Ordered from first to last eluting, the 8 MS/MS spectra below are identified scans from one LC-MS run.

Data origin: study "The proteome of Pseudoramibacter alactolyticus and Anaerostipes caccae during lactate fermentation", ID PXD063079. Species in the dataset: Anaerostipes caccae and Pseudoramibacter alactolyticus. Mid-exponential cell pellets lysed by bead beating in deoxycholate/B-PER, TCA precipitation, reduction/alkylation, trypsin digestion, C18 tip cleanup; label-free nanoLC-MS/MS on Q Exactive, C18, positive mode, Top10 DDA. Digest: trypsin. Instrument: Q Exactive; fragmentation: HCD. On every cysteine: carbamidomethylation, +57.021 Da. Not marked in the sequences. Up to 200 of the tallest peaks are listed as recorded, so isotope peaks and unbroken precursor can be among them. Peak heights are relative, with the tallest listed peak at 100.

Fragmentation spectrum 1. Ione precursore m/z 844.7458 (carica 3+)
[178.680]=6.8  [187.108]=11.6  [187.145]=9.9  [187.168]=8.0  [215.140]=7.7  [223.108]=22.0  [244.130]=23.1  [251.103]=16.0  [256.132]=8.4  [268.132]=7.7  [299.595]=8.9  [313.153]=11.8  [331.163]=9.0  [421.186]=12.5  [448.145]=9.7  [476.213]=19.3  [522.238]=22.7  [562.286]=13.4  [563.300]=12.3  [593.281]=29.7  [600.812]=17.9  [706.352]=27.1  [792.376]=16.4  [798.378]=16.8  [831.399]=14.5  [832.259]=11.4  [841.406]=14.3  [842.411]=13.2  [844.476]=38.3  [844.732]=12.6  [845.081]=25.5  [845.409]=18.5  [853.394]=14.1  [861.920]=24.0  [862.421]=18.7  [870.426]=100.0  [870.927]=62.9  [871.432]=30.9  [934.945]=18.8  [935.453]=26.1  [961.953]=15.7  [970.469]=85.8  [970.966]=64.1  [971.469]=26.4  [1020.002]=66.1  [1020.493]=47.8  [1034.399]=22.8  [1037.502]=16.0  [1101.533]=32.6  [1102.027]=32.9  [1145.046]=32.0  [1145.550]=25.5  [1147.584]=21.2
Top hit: SGVSYVAEPGGSIRDDHVIATCNK (90%)
Cleavages seen: 9 of 23 | Protein match: AICARFT/IMPCHase bienzyme (ANACAC_02685, B0MGH2) | Taxon: Anaerostipes caccae | Precursor neutral mass: 2531.216 Da | Order not shown by the fragments: S1-V3, V6-A7, P9-V18, C22-K24
Fragment annotation: 870.426 y16(2+), 970.469 b19(2+), 1020.002 y19(2+), 970.966 b19(2+) iso1, 870.927 y16(2+) iso1, 1102.027 y20(2+) iso1, 1101.533 y20(2+), 1145.046 y21(2+), 871.432 y16(2+) iso2, 593.281 y5, 706.352 y6, 971.469 b19(2+) iso2, 935.453 y17(2+) iso1, 1145.550 y21(2+) iso1, 861.920 y16-NH3(2+), 244.130 b3, 522.238 y4, 223.108 int SY-CO, 476.213 b5-H2O, 934.945 y17(2+), 862.421 y16-NH3(2+) iso1, 251.103 int SY, 961.953 b19-NH3(2+), 421.186 y3, 313.153 b4-H2O, 187.108 int VS, 331.163 b4

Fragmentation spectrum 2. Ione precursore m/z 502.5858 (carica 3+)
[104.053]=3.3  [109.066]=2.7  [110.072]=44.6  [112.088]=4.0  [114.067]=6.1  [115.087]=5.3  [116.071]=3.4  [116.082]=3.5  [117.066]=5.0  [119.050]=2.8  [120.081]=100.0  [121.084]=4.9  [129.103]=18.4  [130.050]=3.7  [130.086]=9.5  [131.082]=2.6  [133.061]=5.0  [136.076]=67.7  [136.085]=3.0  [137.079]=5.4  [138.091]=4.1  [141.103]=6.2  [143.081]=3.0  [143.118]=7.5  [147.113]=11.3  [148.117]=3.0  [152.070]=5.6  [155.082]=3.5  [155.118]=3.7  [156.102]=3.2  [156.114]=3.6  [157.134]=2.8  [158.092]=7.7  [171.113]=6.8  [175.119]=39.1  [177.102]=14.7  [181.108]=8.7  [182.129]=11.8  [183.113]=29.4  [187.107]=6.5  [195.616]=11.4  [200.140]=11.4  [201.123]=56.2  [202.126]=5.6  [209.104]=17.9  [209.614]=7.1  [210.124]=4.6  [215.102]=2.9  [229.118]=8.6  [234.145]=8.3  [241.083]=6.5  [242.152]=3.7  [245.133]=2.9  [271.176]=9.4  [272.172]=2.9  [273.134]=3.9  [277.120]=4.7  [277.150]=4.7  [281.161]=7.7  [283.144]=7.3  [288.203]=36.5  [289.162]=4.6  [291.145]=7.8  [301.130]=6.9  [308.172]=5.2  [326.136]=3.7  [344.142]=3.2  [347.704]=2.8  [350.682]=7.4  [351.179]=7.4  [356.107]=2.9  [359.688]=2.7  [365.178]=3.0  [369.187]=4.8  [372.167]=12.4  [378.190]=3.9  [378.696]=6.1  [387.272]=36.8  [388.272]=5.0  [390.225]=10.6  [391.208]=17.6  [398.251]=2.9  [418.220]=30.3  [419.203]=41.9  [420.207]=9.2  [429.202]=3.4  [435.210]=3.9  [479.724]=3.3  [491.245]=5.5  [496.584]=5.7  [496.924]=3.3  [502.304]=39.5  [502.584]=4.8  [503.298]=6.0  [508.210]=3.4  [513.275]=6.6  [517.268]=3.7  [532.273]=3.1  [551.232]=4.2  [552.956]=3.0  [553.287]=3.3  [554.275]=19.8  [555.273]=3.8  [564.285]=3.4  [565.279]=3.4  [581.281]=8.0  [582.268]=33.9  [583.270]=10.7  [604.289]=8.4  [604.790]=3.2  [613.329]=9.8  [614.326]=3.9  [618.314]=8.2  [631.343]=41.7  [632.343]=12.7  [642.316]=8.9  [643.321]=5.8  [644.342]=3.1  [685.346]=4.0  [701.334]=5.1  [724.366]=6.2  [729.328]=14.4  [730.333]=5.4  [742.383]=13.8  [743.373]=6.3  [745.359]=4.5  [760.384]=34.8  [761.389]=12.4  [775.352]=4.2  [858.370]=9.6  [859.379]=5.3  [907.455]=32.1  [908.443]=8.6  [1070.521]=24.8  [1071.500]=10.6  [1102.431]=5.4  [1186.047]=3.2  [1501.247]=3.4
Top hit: QVAHYFEEDVLR (99%)
Cleavages seen: 8 of 11 | Protein match: GHMP kinase, N-terminal domain protein (ANACAC_01002, B0MBI1) | Taxon: Anaerostipes caccae | Precursor neutral mass: 1504.736 Da | Order not shown by the fragments: Q1-A3, E8-D9
Fragment annotation: 120.081 F immonium, 136.076 Y immonium, 110.072 H immonium, 419.203 b4-NH3, 631.343 y5, 175.119 y1, 387.272 y3, 288.203 y2, 760.384 y6, 582.268 b5-NH3, 907.455 y7, 418.220 b4-H2O, 1070.521 y8, 209.104 int AH, 632.343 y5 iso1, 761.389 y6 iso1, 372.167 int AHY, 200.140 a2, 583.270 b5-NH3 iso1, 613.329 y5-H2O, 271.176 a3, 420.207 b4-NH3 iso1, 181.108 int AH-CO, 604.289 y9(2+), 581.281 b5-H2O, 291.145 b5-H2O(2+), 281.161 b3-H2O, 158.092 y1-NH3, 143.118 int VA-CO, 209.614 b4-H2O(2+), 301.130 int HY, 171.113 int VA, 187.107 int DV-CO, 496.584 p-H2O(3+), 137.079 Y immonium iso1, 308.172 int VAH, 388.272 y3 iso1, 121.084 F immonium iso1, 502.584 p(3+), 277.120 int FE, 210.124 b2-H2O, 551.232 b9-H2O(2+), 112.088 R-NH3 immonium, 614.326 y5-H2O iso1, 273.134 int HY-CO, 429.202 b7-H2O(2+), 604.790 y9(2+) iso1, 215.102 int DV

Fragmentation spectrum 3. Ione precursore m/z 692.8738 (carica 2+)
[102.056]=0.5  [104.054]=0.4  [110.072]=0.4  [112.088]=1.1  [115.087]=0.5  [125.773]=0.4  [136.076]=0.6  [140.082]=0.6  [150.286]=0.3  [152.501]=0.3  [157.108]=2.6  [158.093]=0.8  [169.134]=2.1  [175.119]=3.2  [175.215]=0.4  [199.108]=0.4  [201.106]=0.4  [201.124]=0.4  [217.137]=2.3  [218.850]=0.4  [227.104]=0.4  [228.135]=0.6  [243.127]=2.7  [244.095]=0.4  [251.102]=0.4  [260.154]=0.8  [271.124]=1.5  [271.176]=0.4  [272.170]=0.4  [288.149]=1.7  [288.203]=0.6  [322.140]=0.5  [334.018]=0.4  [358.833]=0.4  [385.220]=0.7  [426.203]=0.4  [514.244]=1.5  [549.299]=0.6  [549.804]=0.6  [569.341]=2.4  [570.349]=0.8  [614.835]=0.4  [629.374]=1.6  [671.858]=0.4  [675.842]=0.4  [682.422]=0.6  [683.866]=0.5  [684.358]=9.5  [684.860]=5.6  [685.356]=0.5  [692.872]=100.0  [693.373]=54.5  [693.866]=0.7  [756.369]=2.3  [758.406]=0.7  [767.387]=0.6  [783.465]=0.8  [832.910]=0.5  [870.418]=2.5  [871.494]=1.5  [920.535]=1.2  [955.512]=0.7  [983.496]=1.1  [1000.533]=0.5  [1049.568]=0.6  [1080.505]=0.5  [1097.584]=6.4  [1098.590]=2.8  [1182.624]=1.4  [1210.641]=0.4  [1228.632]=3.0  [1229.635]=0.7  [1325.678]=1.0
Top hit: RMPELENINIR (99%)
Cleavages seen: 10 of 10 | Protein match: Butyryl-CoA:acetate CoA-transferase (ANACAC_01149, B0MC58) | Taxon: Anaerostipes caccae | Precursor neutral mass: 1383.733 Da | Order not shown by the fragments: none
Fragment annotation: 692.872 p(2+), 693.373 p(2+) iso1, 684.358 p-NH3(2+), 1097.584 y9, 684.860 p-NH3(2+) iso1, 175.119 y1, 1228.632 y10, 1098.590 y9 iso1, 157.108 y1-H2O, 870.418 b7, 756.369 b6, 288.149 b2, 629.374 y5, 514.244 b4, 271.124 b2-NH3, 871.494 y7, 1182.624 a10, 983.496 b8, 112.088 R-NH3 immonium, 158.093 y1-NH3, 260.154 a2, 758.406 y6, 1229.635 y10 iso1, 385.220 y3-NH3, 549.804 y9(2+) iso1, 288.203 y2, 228.135 int NI, 549.299 y9(2+), 1000.533 y8, 1080.505 b9-NH3, 102.056 E immonium, 685.356 p-NH3(2+) iso2, 683.866 p-H2O(2+), 1210.641 b10, 227.104 int PE, 104.054 M immonium, 271.176 y2-NH3, 199.108 int PE-CO

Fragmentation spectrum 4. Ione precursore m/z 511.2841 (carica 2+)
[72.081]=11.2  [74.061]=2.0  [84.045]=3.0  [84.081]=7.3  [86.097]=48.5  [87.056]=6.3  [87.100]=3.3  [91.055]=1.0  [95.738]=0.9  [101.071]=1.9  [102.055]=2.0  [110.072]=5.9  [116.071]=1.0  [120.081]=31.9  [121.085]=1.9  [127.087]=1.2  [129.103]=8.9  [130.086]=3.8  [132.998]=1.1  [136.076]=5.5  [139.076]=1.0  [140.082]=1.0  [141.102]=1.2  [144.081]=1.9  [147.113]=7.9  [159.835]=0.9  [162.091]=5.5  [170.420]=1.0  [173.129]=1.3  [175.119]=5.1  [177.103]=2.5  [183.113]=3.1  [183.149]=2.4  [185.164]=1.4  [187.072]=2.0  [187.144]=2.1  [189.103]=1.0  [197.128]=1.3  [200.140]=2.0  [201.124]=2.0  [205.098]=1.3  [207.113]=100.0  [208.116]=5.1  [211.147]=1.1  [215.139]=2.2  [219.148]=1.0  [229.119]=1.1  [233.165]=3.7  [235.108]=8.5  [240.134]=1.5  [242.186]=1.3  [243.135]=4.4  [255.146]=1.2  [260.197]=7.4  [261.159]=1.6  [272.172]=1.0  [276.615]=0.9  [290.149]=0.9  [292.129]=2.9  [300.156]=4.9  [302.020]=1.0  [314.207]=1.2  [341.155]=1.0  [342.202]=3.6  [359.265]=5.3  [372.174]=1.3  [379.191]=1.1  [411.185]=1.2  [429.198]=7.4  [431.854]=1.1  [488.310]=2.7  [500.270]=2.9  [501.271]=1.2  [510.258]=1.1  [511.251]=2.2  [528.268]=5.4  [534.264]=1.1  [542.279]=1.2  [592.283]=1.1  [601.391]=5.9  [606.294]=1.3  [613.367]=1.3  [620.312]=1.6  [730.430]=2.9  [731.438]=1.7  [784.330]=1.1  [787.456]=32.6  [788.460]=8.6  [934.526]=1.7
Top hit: SFGELEVLK (99%)
Cleavages seen: 8 of 8 | Protein match: ABC transporter, ATP-binding protein (ANACAC_00232, B0M9L3) | Taxon: Anaerostipes caccae | Precursor neutral mass: 1020.554 Da | Order not shown by the fragments: none
Fragment annotation: 207.113 a2, 86.097 L/I immonium, 787.456 y7, 120.081 F immonium, 72.081 V immonium, 129.103 y1-H2O, 788.460 y7 iso1, 235.108 b2, 147.113 y1, 429.198 int GELE, 260.197 y2, 84.081 K-NH3 immonium, 601.391 y5, 359.265 y3, 208.116 a2 iso1, 300.156 int GEL, 243.135 int EL, 130.086 y1-NH3, 342.202 int LEV, 87.100 L/I immonium iso1, 84.045 E-H2O immonium, 292.129 b3, 730.430 y6, 488.310 y4, 177.103 int FG-CO, 215.139 int EL-CO, 187.072 int GE, 102.055 E immonium, 201.124 int EV-CO, 121.085 F immonium iso1, 934.526 y8, 731.438 y6 iso1, 372.174 int ELE, 242.186 y2-H2O, 205.098 int FG, 229.119 int EV

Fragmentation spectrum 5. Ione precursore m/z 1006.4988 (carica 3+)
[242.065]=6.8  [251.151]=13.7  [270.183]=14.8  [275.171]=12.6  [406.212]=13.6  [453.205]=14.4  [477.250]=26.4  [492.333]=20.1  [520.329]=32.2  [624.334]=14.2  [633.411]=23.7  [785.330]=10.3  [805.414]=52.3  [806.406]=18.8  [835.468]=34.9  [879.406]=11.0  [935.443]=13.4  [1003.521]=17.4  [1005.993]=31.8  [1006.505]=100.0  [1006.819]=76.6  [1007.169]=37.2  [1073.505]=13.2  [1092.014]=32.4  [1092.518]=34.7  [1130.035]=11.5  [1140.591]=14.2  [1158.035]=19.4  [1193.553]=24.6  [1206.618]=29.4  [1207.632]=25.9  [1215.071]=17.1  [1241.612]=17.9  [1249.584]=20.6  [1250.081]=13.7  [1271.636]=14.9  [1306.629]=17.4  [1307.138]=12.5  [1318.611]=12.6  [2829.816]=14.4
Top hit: IGVIHISDPSEGSGYTYTHDQGIIAMQK (90%)
Cleavages seen: 12 of 27 | Protein match: Basic membrane protein (ANACAC_00400, B0MA26) | Taxon: Anaerostipes caccae | Precursor neutral mass: 3016.475 Da | Order not shown by the fragments: I1-V3, I4-H5, S7-D8, P9-E11, G12-Y17, D20-G22, Q27-K28
Fragment annotation: 835.468 b8, 1092.518 y20(2+) iso1, 1092.014 y20(2+), 520.329 b5, 477.250 y4, 633.411 b6, 1249.584 y23(2+), 492.333 a5, 1158.035 b22(2+), 1241.612 y11, 1003.521 y9, 1306.629 b25(2+), 270.183 b3, 1140.591 y10, 1250.081 y23(2+) iso1, 251.151 int IH, 406.212 y3, 935.443 y17(2+), 275.171 y2, 1307.138 b25(2+) iso1

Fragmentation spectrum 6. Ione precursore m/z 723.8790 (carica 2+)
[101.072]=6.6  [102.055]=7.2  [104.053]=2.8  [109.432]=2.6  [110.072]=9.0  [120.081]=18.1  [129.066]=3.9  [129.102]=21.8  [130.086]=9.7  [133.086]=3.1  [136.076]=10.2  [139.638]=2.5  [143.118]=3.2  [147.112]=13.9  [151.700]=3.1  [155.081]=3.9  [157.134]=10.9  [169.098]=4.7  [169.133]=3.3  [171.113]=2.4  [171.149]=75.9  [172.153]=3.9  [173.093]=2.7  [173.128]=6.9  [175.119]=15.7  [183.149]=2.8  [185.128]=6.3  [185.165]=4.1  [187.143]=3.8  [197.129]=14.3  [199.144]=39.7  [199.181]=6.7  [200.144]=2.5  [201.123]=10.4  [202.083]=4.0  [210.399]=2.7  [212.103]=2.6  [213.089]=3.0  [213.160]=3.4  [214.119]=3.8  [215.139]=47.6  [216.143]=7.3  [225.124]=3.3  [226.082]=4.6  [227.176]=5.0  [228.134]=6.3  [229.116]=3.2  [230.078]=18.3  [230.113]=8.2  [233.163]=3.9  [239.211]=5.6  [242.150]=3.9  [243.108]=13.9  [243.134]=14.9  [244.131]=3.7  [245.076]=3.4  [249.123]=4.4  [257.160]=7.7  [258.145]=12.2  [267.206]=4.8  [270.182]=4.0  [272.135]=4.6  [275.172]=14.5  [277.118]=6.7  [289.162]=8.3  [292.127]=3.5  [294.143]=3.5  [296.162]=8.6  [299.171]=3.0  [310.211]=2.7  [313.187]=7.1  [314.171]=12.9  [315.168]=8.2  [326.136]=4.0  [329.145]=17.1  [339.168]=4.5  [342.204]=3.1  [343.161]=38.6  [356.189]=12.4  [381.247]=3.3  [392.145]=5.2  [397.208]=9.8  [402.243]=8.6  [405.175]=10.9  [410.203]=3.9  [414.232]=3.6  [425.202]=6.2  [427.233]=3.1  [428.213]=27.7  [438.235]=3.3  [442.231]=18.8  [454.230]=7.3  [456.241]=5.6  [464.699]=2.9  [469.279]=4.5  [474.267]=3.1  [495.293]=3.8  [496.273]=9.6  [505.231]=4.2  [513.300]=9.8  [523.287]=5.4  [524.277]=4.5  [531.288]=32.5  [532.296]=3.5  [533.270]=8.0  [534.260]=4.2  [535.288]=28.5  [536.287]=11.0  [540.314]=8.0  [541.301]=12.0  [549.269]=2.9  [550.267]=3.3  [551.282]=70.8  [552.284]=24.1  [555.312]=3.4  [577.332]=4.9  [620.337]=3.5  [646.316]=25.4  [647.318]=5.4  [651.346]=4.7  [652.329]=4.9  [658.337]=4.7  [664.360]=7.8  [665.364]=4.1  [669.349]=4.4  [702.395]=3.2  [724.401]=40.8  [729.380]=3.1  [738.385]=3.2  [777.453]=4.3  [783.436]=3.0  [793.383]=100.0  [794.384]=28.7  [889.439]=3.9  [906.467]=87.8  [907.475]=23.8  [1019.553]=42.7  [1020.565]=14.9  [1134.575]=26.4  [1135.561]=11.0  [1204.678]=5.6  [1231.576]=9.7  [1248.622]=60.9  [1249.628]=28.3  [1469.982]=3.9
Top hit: VVNDLIFDELNR (90%)
Cleavages seen: 10 of 11 | Protein match: Global transcriptional regulator CodY (codY, B0MDM0) | Taxon: Anaerostipes caccae | Precursor neutral mass: 1445.743 Da | Order not shown by the fragments: none
Fragment annotation: 793.383 y6, 906.467 y7, 171.149 a2, 1248.622 y10, 215.139 int EL-CO, 1019.553 y8, 199.144 b2, 343.161 int NDL, 531.288 y4, 794.384 y6 iso1, 1249.628 y10 iso1, 428.213 b4, 1134.575 y9, 646.316 y5, 907.475 y7 iso1, 442.231 int VNDL, 230.078 int ND, 120.081 F immonium, 329.145 int VND, 175.119 y1, 1020.565 y8 iso1, 243.134 int EL, 541.301 b5, 201.123 int DL-CO, 513.300 a5, 402.243 y3, 296.162 b3-NH3, 289.162 y2, 216.143 int EL-CO iso1, 102.055 E immonium, 313.187 b3, 199.181 int LI-CO, 228.134 int LN, 647.318 y5 iso1, 523.287 b5-H2O, 392.145 int FDE, 227.176 int LI, 272.135 y2-NH3, 505.231 int IFDE, 202.083 int ND-CO, 889.439 y7-NH3, 172.153 a2 iso1, 410.203 b4-H2O, 214.119 int VN, 532.296 y4 iso1, 245.076 int DE, 225.124 int EL-H2O, 229.116 int DL, 342.204 int DLI, 783.436 b7-H2O

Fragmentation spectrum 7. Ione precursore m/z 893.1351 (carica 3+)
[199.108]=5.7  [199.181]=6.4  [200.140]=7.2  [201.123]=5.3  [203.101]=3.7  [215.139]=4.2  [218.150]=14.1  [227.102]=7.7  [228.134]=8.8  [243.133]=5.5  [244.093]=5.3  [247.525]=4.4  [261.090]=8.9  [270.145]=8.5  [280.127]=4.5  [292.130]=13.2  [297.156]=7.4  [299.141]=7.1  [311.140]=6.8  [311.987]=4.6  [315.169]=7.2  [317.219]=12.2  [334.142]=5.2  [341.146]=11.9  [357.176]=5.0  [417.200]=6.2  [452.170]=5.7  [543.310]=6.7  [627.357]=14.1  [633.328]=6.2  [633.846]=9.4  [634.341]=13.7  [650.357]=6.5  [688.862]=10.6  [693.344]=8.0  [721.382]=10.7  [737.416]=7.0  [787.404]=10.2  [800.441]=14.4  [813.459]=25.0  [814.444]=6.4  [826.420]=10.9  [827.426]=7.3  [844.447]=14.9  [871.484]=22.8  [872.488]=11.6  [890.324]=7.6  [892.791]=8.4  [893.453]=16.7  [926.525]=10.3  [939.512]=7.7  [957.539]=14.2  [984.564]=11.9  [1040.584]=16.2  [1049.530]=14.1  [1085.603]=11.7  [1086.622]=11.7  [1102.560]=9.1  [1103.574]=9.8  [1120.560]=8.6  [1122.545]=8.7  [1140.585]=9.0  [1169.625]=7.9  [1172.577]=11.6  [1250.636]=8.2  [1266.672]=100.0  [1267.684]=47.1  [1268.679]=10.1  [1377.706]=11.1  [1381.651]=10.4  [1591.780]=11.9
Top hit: LNSLSSLEIYYQPENLSVFYVAK (99%)
Cleavages seen: 12 of 22 | Protein match: Uncharacterized protein (ANACAC_01589, B0MDE6) | Taxon: Anaerostipes caccae | Precursor neutral mass: 2676.383 Da | Order not shown by the fragments: L1-N2, L4-E8, Y10-Q12, S17-V18, F19-Y20, A22-K23
Fragment annotation: 1266.672 y11, 1267.684 y11 iso1, 813.459 y7, 1040.584 y9, 844.447 b8, 957.539 b9, 627.357 y5, 218.150 y2, 292.130 int YQ, 317.219 y3, 341.146 int PEN, 1377.706 y12-NH3, 826.420 b8-H2O, 688.862 y12-H2O(2+), 926.525 y8, 1268.679 y11 iso2, 1103.574 b10-NH3, 633.846 y11(2+), 1102.560 b10-H2O, 228.134 b2, 1169.625 y10, 939.512 b9-H2O, 227.102 int PE, 297.156 b3-H2O, 827.426 b8-H2O iso1, 315.169 b3, 200.140 a2, 311.140 int FY, 417.200 int SSLE, 199.108 int PE-CO, 243.133 int LE, 244.093 int EN, 201.123 y2-NH3, 215.139 int LE-CO

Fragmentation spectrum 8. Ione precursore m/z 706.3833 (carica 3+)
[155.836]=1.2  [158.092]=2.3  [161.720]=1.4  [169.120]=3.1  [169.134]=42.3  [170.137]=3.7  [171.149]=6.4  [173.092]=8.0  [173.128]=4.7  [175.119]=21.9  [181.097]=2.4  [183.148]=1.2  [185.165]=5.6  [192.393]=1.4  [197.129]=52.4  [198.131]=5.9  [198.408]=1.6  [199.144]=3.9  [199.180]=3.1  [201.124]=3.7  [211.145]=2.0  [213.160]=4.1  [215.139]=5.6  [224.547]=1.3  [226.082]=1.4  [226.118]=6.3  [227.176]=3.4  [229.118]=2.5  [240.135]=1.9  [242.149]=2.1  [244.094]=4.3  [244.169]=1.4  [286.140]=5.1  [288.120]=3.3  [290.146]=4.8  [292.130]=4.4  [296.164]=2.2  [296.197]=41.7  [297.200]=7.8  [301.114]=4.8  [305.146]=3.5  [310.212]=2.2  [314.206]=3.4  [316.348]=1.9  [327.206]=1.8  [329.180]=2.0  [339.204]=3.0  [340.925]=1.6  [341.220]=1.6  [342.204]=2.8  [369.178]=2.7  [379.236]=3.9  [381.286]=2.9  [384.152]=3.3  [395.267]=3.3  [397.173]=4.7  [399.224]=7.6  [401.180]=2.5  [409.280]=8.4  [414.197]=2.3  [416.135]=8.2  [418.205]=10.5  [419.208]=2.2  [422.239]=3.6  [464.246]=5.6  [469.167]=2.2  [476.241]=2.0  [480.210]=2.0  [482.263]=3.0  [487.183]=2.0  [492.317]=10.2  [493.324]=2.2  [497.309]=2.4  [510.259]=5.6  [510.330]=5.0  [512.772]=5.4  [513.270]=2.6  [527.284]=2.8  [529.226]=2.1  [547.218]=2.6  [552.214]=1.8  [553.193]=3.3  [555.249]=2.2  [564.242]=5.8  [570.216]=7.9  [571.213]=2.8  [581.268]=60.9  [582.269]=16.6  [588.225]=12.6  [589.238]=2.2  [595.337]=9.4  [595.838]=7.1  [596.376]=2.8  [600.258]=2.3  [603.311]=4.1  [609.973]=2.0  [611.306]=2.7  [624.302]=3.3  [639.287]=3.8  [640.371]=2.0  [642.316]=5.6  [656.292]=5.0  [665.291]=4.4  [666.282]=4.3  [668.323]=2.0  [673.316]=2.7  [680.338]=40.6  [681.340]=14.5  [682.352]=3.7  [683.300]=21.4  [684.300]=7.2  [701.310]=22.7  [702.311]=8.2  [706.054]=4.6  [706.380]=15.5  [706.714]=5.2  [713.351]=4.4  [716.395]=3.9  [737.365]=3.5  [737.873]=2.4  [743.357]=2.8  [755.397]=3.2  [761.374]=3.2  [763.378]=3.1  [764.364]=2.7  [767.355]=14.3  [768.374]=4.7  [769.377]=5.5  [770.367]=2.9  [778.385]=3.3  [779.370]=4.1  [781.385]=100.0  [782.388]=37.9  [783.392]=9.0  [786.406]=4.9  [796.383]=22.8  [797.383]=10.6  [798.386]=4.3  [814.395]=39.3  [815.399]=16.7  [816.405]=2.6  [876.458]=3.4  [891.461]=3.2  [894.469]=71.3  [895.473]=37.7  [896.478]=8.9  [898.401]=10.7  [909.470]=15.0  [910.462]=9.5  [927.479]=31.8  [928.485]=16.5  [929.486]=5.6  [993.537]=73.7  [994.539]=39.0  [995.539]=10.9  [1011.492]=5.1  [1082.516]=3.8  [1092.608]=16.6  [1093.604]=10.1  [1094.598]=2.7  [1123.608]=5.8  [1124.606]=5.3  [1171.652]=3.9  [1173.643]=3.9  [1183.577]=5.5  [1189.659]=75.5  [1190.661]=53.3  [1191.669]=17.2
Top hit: TADQGDLLIPVVITVYQDR as its M+1 isotope (90%)
Cleavages seen: 15 of 18 | Precursor neutral mass: 2116.128 Da (M+1 peak) | Order not shown by the fragments: T1-A2, Q4-D6
Fragment annotation: 781.385 y6, 1189.659 y10, 993.537 y8, 894.469 y7, 581.268 y4, 1190.661 y10 iso1, 197.129 int PV, 169.134 int PV-CO, 296.197 int PVV, 680.338 y5, 814.395 b8, 994.539 y8 iso1, 782.388 y6 iso1, 895.473 y7 iso1, 927.479 b9, 796.383 b8-H2O, 701.310 b7, 175.119 y1, 683.300 b7-H2O, 1191.669 y10 iso2, 815.399 b8 iso1, 582.269 y4 iso1, 1092.608 y9, 928.485 b9 iso1, 909.470 b9-H2O, 681.340 y5 iso1, 588.225 b6, 995.539 y8 iso2, 797.383 b8-H2O iso1, 418.205 y3, 1093.604 y9 iso1, 595.337 y10(2+), 783.392 y6 iso2, 896.478 y7 iso2, 409.280 int IPVV, 702.311 b7 iso1, 173.092 b2, 570.216 b6-H2O, 297.200 int PVV iso1, 399.224 int GDLL, 684.300 b7-H2O iso1, 595.838 y10(2+) iso1, 171.149 int VV-CO, 198.131 int PV iso1, 1123.608 b11, 564.242 y4-NH3, 929.486 b9 iso2, 215.139 int IT, 185.165 int VI-CO, 1124.606 b11 iso1, 286.140 int GDL, 510.330 int PVVIT, 290.146 y2, 301.114 int DQG, 173.128 int TV-CO, 292.130 int YQ, 798.386 b8-H2O iso2, 244.094 int DQ, 213.160 int VI, 199.144 int VV, 1171.652 y10-H2O, 170.137 int PV-CO iso1, 201.124 int TV, 227.176 int LL, 314.206 int VIT, 876.458 y7-H2O, 288.120 b3, 763.378 y6-H2O, 199.180 int LL-CO, 342.204 int DLL, 673.316 a7, 1094.598 y9 iso2, 764.364 y6-NH3, 816.405 b8 iso2, 229.118 int DL, 401.180 y3-NH3, 158.092 y1-NH3, 414.197 int QGDL, 419.208 y3 iso1, 310.212 int IPV, 211.145 int IP, 183.148 int IP-CO